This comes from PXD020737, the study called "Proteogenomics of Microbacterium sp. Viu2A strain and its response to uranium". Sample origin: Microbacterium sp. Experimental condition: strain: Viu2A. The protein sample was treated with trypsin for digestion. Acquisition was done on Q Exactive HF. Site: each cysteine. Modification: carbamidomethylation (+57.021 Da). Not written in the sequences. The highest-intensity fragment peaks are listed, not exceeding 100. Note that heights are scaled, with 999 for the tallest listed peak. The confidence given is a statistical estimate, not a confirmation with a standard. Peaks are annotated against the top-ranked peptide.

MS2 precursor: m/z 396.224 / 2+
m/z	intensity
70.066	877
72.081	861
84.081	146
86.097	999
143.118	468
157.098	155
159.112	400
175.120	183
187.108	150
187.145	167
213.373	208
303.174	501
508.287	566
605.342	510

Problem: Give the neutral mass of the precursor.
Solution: (m/z − 1.00728) × 2 = 790.433 Da.

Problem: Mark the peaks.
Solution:
175.120,y1
508.287,y4
605.342,y5
303.174,y5++
187.108,b2
159.112,a2
70.066,P immonium
72.081,V immonium

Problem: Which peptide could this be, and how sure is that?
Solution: VSPSFVR
Confidence: 90%